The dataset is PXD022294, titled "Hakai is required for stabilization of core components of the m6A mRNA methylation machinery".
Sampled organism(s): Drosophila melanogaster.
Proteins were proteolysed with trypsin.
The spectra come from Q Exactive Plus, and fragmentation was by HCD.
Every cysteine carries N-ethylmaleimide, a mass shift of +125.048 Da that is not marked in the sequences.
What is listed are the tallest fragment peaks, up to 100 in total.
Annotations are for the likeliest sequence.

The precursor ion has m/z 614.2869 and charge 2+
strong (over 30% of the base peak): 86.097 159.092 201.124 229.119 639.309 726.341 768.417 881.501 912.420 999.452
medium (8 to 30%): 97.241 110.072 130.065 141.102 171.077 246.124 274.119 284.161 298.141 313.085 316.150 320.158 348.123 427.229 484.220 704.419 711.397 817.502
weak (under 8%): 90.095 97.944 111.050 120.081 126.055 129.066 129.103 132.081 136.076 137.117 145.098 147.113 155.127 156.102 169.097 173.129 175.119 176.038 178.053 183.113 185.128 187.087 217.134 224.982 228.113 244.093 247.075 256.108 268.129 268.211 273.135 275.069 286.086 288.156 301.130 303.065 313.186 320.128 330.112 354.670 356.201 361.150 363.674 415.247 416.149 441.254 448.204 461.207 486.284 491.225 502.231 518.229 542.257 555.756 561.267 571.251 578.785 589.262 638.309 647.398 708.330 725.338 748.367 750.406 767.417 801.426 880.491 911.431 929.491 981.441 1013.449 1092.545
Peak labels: 185.128 is y1+ +R[Label:13C(6)15N(4)] | 313.186 is y2+ +Q | 427.229 is y3+ +N | 542.257 is y4+ +D | 639.309 is y5+ +P | 320.158 is y5++ | 726.341 is y6+ +S | 363.674 is y6++ | 912.420 is y7+ +W | 999.452 is y8+ +S | 229.119 is b2+ +DI | 316.150 is b3+ +S | 502.231 is b4+ +W | 589.262 is b5+ +S | 708.330 is y6-H2O+ | 354.670 is y6-H2O++ | 448.204 is y7-NH3++ | 981.441 is y8-H2O+ | 491.225 is y8-H2O++ | 298.141 is b3-H2O+ | 484.220 is b4-H2O+ | 571.251 is b5-H2O+ | 201.124 is a2+ | 288.156 is a3+ | 561.267 is a5+ | 246.124 is int. SW-CO | 256.108 is int. SW-H2O | 274.119 is int. SW | 361.150 is int. SWS | 86.097 is L/I immonium | 159.092 is W immonium
Matches: {"DISWSPDNQR[Label:13C(6)15N(4)]": "99%"}
Mods: a heavy SILAC label on R10
Elemental formula: C45[13C]6H76N12[15N]4O19
Theoretical neutral mass: 1226.5555 Da
Intensity explained: 58%
Bonds covered: 8 of 9
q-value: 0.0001
Measured neutral mass: 1226.559 Da